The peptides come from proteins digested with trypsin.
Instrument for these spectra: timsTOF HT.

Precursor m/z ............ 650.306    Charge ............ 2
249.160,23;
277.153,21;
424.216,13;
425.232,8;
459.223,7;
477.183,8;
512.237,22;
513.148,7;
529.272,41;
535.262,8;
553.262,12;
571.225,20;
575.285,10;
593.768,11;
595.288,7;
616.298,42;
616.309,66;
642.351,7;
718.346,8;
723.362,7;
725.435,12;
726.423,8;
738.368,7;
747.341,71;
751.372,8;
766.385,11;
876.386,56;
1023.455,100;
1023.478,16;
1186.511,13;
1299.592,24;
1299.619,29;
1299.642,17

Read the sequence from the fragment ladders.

The precursor m/z of 650.306 at charge 2+ translates to a neutral mass of 1298.597 Da.

y series | from C-terminus | start H2O + H+ (19.018):
y ion 529.272: +510.254 = unidentified residues
y ion 616.309: +87.037 = S
y ion 747.341: +131.032 = M
y ion 876.386: +129.045 = E
y ion 1023.455: +147.069 = F
y ion 1186.511: +163.056 = Y
From the last y ion up to MH+: 113.09 = L/I

Starting from a proton (1.007), the b series reads from the N-terminus:
b2 277.153: +276.146 = tentatively L/I + Y, order unknown
b3 424.216: +147.063 = F
b4 553.262: +129.046 = E

Reading, N- to C-terminus: LYFEMS[gap 510.254] (unresolved stretches are given as masses). Any L could be I.

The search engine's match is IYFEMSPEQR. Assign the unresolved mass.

Gap 510.254 -> PEQR (510.255)
Total: 1298.597 Da calculated, 1298.597 Da from the precursor.

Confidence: 0.99
Assigned peaks: 529.272 -> y4+ | 616.309 -> y5+ +S | 747.341 -> y6+ +M | 876.386 -> y7+ +E | 1023.455 -> y8+ +F | 512.237 -> y8++ | 1186.511 -> y9+ +Y | 593.768 -> y9++ | 277.153 -> b2+ +IY | 424.216 -> b3+ +F | 553.262 -> b4+ +E | 535.262 -> b4-H2O+ | 249.160 -> a2+ | 571.225 -> internal YFEM